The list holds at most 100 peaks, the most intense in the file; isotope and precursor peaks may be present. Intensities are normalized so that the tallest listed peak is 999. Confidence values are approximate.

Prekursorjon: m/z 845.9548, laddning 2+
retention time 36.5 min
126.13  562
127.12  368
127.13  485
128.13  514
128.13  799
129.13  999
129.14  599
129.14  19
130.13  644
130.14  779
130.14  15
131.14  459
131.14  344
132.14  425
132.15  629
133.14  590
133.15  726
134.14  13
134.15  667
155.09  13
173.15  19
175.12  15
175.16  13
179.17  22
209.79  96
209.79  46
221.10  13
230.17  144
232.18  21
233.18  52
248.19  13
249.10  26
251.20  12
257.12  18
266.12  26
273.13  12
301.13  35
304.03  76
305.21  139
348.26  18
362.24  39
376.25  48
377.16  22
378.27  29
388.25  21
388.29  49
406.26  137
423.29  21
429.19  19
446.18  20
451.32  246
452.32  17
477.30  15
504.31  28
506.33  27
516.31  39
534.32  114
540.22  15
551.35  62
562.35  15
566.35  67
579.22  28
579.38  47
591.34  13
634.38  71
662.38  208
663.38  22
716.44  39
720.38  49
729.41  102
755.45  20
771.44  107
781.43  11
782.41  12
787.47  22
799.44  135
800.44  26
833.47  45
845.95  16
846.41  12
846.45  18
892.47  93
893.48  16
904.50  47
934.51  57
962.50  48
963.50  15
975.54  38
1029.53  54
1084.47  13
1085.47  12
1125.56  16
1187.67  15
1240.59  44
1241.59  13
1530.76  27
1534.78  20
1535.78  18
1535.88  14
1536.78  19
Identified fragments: y1 +K(+304.21) = 451.32 | y2 +D = 566.35 | y3 +Y = 729.41 | y4 +Y = 892.47 | y5 +H = 1029.53 | b1 +(+304.21)-T = 406.26 | b2 +Q = 534.32 | b3 +Q = 662.38 | b4 +H = 799.44 | b5 +Y = 962.50 | b6 +Y = 1125.56 | b7 +D = 1240.59 | b2-H2O = 516.31 | b4-H2O = 781.43 | b4-NH3 = 782.41 | a1 = 378.27 | a2 = 506.33 | a3 = 634.38 | a4 = 771.44 | a5 = 934.51 | precursor 2+ = 845.95 | QQ internal = 257.12 | QH internal = 266.12 | HY-CO internal = 273.13 | HY internal = 301.13 | QHY internal = 429.19 | HYYD internal = 579.22 | intact tag = 305.21 | tag reporter = 126.13 | tag reporter = 127.12 | tag reporter = 127.13 | tag reporter = 128.13 | tag reporter = 128.13 | tag reporter = 129.13 | tag reporter = 129.14 | tag reporter = 129.14 | tag reporter = 130.13 | tag reporter = 130.14 | tag reporter = 130.14 | tag reporter = 131.14 | tag reporter = 131.14 | tag reporter = 132.14 | tag reporter = 132.15 | tag reporter = 133.14 | tag reporter = 133.15 | tag reporter = 134.14 | tag reporter = 134.15 | y1 M+1 = 452.32 | b3 M+1 = 663.38 | b4 M+1 = 800.44 | precursor 2+ M+1 = 846.45 | y4 M+1 = 893.48 | b5 M+1 = 963.50 | b7 M+1 = 1241.59
Leading candidate: (+304.21)-TQQHYYDK(+304.21), confident
Mods: a TMTpro tag on the N-terminus and a TMTpro tag on K8 | Precursor error: -1.3 ppm | Explained intensity: 89% | Cleavages seen: 7 of 7 | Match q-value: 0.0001 | Source protein: Glycogen phosphorylase, liver form (Pygl, P09811) | Species: Rattus norvegicus

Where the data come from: The sample analysed here came from Rattus norvegicus. Sample conditions: strain: Wistar (RjHan:WI), male; material: liver; fraction: 2. Digest: trypsin. Spectra were acquired by HCD fragmentation; the instrument was Q Exactive HF.